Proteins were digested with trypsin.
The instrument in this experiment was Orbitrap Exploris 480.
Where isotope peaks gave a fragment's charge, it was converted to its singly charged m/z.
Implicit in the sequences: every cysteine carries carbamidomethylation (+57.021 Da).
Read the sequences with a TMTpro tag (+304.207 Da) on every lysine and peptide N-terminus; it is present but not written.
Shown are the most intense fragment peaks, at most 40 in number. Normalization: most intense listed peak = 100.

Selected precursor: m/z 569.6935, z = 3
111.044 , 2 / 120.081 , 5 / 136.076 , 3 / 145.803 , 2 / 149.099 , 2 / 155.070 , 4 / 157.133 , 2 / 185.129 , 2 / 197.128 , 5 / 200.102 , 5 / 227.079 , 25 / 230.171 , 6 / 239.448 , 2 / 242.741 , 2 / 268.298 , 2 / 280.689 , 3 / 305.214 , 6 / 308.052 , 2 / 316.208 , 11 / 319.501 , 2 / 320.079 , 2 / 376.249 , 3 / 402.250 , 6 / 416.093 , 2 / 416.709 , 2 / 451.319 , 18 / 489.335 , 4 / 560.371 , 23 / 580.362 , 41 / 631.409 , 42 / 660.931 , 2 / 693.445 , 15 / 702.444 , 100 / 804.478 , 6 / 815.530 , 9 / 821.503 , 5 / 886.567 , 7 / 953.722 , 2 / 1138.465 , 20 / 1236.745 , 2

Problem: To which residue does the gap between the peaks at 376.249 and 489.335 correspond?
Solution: The residue matching the gap of 113.086 is leucine or isoleucine (L/I), residue mass 113.084.

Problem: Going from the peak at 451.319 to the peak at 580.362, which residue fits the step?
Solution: Gap 129.043: glutamate (E), residue mass 129.043.

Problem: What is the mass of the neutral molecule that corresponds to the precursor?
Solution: 1706.059 Da, i.e. (m/z − 1.00728) × 3.

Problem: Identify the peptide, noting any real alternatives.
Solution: ALAAALAQIEK (near certain)

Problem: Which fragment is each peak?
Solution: {"702.444": "b5", "631.409": "b4", "580.362": "y2", "560.371": "b3", "451.319": "y1", "693.445": "y3", "815.530": "b6", "886.567": "b7", "804.478": "y4-NH3", "402.250": "y4-H2O++", "305.214": "whole tag", "200.102": "int(AQ)", "821.503": "y4", "489.335": "b2", "376.249": "b1", "185.129": "int(LA)", "157.133": "int(LA-CO)"}

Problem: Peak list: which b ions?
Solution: b1, b2, b3, b4, b5, b6 and b7.

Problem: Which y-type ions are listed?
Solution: y1, y2, y3 and y4.